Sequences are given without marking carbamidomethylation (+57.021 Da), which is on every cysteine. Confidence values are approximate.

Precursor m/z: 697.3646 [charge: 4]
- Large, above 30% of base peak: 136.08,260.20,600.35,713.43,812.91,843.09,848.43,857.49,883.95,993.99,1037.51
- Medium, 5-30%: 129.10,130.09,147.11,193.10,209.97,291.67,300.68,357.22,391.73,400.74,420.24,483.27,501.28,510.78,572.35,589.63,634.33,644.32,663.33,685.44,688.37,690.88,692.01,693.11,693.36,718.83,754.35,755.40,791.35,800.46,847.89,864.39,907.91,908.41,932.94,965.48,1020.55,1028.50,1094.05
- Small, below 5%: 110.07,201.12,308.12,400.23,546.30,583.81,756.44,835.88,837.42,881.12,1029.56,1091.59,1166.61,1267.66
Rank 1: RGSVTVLSGYAADEITHCIRPQDIK - secure
Mods: only the fixed ones
Formula: C119H196N36O39S
Monoisotopic mass: 2785.4181 Da
Error: +4.0 ppm
Protein match: RNA demethylase ALKBH5 (ALKBH5, Q6P6C2)
Location: 250-274
Order not shown by the fragments: R1-V4, C18-I19, P21-D23
Explained peaks: 147.11: y1, 260.20: y2, 756.44: y6, 1029.56: y8, 1166.61: y9, 583.81: y9 2+, 1267.66: y10, 634.33: y10 2+, 690.88: y11 2+, 755.40: y12 2+, 812.91: y13 2+, 848.43: y14 2+, 883.95: y15 2+, 589.63: y15 3+, 965.48: y16 2+, 993.99: y17 2+, 1037.51: y18 2+, 692.01: y18 3+, 400.23: b4, 501.28: b5, 600.35: b6, 300.68: b6 2+, 713.43: b7, 357.22: b7 2+, 800.46: b8, 400.74: b8 2+, 857.49: b9, 1020.55: b10, 510.78: b10 2+, 1091.59: b11, 546.30: b11 2+, 1094.05: b20 2+, 843.09: b23 3+, 129.10: y1-H2O, 130.09: y1-NH3, 1028.50: y18-H2O 2+, 483.27: b5-H2O, 291.67: b6-H2O 2+, 391.73: b8-H2O 2+, 420.24: b9-H2O 2+, 572.35: a6, 685.44: a7, 693.11: precursor-NH3 4+, 201.12: internal-VT, 308.12: internal-SGY, 110.07: immonium H, 136.08: immonium Y, 693.36: precursor-NH3 4+ iso1

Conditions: The sample material stems from Homo sapiens. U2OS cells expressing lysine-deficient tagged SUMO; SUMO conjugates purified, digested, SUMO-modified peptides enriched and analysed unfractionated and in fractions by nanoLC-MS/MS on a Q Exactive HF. Experimental condition: strain: U2OS; material: cells; method: Q Exactive HF; fraction: F5. Digestion enzyme: trypsin. The data were collected using HCD fragmentation.